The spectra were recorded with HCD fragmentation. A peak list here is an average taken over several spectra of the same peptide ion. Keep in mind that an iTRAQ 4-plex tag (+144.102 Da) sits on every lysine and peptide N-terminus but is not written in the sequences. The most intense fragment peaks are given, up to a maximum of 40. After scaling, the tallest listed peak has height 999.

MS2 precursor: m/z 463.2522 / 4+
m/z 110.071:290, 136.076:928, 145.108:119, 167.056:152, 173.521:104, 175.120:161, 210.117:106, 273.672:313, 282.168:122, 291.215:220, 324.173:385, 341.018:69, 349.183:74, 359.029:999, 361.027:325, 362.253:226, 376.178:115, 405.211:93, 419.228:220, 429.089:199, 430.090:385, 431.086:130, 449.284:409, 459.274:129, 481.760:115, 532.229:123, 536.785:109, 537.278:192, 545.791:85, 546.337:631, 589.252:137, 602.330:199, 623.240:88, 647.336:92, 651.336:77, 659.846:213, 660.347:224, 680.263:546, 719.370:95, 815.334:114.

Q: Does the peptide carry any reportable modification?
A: No modification to report.

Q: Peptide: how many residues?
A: It has 13 residues.

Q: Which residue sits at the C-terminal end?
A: R, that is, arginine.

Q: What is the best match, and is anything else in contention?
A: HHLDLQKENSNAR
Certainty: secure
Other possibilities: none in contention

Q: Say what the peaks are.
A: 110.071 is imm. H, 145.108 is tag ion, 175.120 is y1, 210.117 is b2(2+), 282.168 is b1, 324.173 is b4(2+), 419.228 is b2, 481.760 is y7(2+), 536.785 is y8-H2O(2+), 537.278 is y8-NH3(2+), 545.791 is y8(2+), 602.330 is y9(2+), 647.336 is b4, 651.336 is y10-NH3(2+), 659.846 is y10(2+), 660.347 is y10(2+) iso1

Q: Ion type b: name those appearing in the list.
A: b1, b2 and b4.